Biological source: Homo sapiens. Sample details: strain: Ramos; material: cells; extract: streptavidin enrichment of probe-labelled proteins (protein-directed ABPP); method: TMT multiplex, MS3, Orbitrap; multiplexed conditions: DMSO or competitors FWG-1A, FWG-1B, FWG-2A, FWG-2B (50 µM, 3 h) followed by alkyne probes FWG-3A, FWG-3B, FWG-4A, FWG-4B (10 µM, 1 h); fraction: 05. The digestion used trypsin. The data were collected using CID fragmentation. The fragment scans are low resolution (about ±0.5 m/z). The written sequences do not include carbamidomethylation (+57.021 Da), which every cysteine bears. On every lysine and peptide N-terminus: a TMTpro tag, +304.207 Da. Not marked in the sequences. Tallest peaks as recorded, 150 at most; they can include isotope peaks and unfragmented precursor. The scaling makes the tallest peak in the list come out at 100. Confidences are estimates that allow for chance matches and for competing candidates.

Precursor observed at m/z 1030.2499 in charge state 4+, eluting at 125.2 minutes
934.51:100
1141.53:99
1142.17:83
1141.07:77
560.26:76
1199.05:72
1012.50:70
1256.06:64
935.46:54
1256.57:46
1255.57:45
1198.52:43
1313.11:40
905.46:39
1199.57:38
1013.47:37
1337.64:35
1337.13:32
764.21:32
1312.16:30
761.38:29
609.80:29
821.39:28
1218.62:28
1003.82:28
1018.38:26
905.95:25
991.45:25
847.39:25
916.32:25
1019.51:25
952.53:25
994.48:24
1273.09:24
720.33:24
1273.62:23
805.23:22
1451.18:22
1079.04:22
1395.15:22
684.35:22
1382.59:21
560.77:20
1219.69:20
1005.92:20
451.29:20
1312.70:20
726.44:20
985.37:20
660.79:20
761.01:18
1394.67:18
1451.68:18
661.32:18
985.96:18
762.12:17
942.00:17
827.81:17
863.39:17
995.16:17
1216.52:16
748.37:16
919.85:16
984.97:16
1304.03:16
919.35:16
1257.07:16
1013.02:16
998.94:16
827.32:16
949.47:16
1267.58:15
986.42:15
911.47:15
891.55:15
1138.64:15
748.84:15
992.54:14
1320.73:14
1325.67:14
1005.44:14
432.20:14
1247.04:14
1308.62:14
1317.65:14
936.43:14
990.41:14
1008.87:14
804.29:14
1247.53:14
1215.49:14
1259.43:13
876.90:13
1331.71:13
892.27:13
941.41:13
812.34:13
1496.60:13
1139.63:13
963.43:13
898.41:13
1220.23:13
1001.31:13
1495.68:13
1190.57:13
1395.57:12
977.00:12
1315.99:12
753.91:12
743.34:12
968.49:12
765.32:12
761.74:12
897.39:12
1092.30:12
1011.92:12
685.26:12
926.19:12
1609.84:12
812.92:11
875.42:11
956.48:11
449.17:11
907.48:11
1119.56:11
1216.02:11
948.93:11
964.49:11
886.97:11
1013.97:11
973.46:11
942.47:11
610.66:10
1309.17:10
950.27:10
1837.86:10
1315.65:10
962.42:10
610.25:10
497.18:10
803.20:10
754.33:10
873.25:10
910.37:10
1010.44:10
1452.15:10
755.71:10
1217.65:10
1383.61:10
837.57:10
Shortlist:
  GNDETIGFEDILNDPSQSEVM[Oxidation]GEPHLMVEYK 0.60
  GNDETIGFEDILNDPSQSEVMGEPHLM[Oxidation]VEYK 0.35
Neutral mass: 4116.970 Da
Peak identities (top candidate): 451.29 is y1 +K, 743.34 is y3 +EY, 1320.73 is y8, 1141.53 is y17^2, 1199.05 is y18^2 +D, 1256.06 is y19^2 +N, 1312.16 is y20^2 +L, 720.33 is b4, 821.39 is b5 +T, 934.51 is b6 +I, 991.45 is b7 +G, 1138.64 is b8 +F, 1267.58 is b9 +E, 1382.59 is b10 +D, 1495.68 is b11 +I, 1837.86 is b14 +LND, 973.46 is y5 or b7-18, 935.46 is b6 M+1, 992.54 is b7 M+1, 1139.63 is b8 M+1, 1383.61 is b10 M+1, 1496.60 is b11 M+1